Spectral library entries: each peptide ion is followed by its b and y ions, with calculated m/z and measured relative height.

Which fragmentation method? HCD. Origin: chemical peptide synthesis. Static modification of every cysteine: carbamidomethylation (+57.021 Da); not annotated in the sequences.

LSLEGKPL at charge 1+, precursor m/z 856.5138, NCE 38
132.102 1.0 (y(1)+)
201.123 100.0 (b(2)+)
229.155 99.0 (y(2)+)
314.207 10.0 (b(3)+)
357.250 7.0 (y(3)+)
414.271 3.0 (y(4)+)
443.250 7.0 (b(4)+)
628.366 3.0 (b(6)+)
725.419 8.0 (b(7)+)

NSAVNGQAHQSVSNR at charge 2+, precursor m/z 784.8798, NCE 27
202.082 8.3 (b(2)+)
273.119 75.0 (b(3)+)
372.188 33.3 (b(4)+)
376.194 33.3 (y(3)+)
562.294 33.3 (y(5)+)
599.290 50.0 (y(11)++)
648.824 16.7 (y(12)++)
684.342 41.7 (y(13)++)
690.353 33.3 (y(6)+)
827.412 58.3 (y(7)+)
879.407 16.7 (b(9)+)
898.449 50.0 (y(8)+)
1007.465 16.7 (b(10)+)
1083.529 41.7 (y(10)+)
1193.566 8.3 (b(12)+)
1197.572 100.0 (y(11)+)
1296.640 8.3 (y(12)+)

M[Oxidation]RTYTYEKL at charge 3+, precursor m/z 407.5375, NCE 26
132.102 13.3 (y(1)+)
152.576 1.0 (b(2)++)
203.099 2.0 (b(3)++)
260.197 63.3 (y(2)+)
276.655 19.4 (y(4)++)
284.631 2.0 (b(4)++)
304.144 9.2 (b(2)+)
327.179 12.2 (y(5)++)
335.155 14.3 (b(5)++)
389.239 50.0 (y(3)+)
405.191 40.8 (b(3)+)
537.285 3.1 (y(8)++)
545.255 17.3 (b(8)++)
552.303 96.9 (y(4)+)
568.255 100.0 (b(4)+)
653.350 45.9 (y(5)+)
669.302 31.6 (b(5)+)
832.366 2.0 (b(6)+)
961.408 4.1 (b(7)+)

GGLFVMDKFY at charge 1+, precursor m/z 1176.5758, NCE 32
228.134 75.0 (b(3)+)
329.150 13.0 (y(2)+)
375.203 100.0 (b(4)+)
457.245 39.0 (y(3)+)
474.271 66.0 (b(5)+)
572.271 18.0 (y(4)+)
605.312 18.0 (b(6)+)
703.312 21.0 (y(5)+)
720.339 13.0 (b(7)+)
802.380 9.0 (y(6)+)
848.433 9.0 (b(8)+)
949.449 5.0 (y(7)+)
995.502 64.0 (b(9)+)

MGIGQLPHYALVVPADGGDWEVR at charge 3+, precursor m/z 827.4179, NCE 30
175.119 4.0 (y(1)+)
189.069 4.0 (b(2)+)
274.187 7.0 (y(2)+)
302.153 5.0 (b(3)+)
487.233 2.0 (b(5)+)
534.768 17.0 (b(10)++)
551.252 51.0 (y(10)++)
589.309 14.0 (y(4)+)
591.310 20.0 (b(11)++)
600.317 3.0 (b(6)+)
600.786 6.0 (y(11)++)
640.845 6.0 (b(12)++)
704.336 1.0 (y(5)+)
761.358 3.0 (y(6)+)
818.379 26.0 (y(7)+)
834.429 1.0 (b(8)+)
933.406 25.0 (y(8)+)
997.492 5.0 (b(9)+)
1004.443 18.0 (y(9)+)
1068.530 12.0 (b(10)+)
1101.496 100.0 (y(10)+)
1181.614 21.0 (b(11)+)
1200.564 7.0 (y(11)+)
1280.682 22.0 (b(12)+)
1299.633 1.0 (y(12)+)
1379.750 15.0 (b(13)+)

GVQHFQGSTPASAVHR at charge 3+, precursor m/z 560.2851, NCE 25
157.097 2.0 (b(2)+)
175.119 3.0 (y(1)+)
285.156 5.0 (b(3)+)
312.178 3.0 (y(2)+)
369.206 100.0 (y(7)++)
411.246 6.0 (y(3)+)
419.730 9.0 (y(8)++)
421.201 2.0 (b(8)++)
422.215 2.0 (b(4)+)
471.725 5.0 (b(9)++)
482.283 8.0 (y(4)+)
520.251 2.0 (b(10)++)
555.770 4.0 (b(11)++)
569.315 26.0 (y(5)+)
599.286 2.0 (b(12)++)
629.320 4.0 (y(12)++)
640.353 15.0 (y(6)+)
697.342 5.0 (b(6)+)
697.850 5.0 (y(13)++)
737.405 59.0 (y(7)+)
752.868 2.0 (b(15)++)
754.363 6.0 (b(7)+)
761.879 3.0 (y(14)++)
838.453 2.0 (y(8)+)
841.395 9.0 (b(8)+)
942.443 23.0 (b(9)+)
1110.533 2.0 (b(11)+)